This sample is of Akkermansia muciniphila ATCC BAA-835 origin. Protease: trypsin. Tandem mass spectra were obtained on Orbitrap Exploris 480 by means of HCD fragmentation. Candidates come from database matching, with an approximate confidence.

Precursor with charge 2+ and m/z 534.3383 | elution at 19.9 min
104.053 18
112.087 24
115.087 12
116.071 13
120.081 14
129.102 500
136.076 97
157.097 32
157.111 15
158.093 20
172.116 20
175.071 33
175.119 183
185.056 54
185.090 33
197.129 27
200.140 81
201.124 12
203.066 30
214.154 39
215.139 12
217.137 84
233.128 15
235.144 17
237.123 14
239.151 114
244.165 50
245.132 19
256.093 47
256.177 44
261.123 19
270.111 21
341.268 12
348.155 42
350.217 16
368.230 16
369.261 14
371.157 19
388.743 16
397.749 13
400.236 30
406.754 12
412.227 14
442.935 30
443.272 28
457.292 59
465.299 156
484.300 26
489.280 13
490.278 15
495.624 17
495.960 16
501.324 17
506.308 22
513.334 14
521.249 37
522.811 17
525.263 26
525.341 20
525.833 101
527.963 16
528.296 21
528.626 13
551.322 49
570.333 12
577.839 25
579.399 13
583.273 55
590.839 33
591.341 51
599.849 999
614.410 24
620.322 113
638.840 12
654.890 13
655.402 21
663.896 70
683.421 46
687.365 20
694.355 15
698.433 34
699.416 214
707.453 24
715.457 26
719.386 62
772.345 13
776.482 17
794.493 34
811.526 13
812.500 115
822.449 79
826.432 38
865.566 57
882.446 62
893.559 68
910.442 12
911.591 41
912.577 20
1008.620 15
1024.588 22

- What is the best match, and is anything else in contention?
  VRIPLQSVR, probability 99%

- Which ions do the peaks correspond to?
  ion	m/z
immonium R-NH3	112.087
y1-NH3	158.093
y1	175.119
b2-NH3	239.151
b2	256.177
a3	341.268
b3	369.261
b7-H2O++	388.743
b7++	397.749
y7++	406.754
y4	489.280
b5	579.399
y6	699.416
b6	707.453
b7-H2O	776.482
b7	794.493
y7	812.500
a8	865.566
b8	893.559
Another precursor seems to contribute: DSAKPGDTITLGIRR [z=3] - b2 203.066, y4 501.324, y5 614.410, y6 715.457, b8 772.345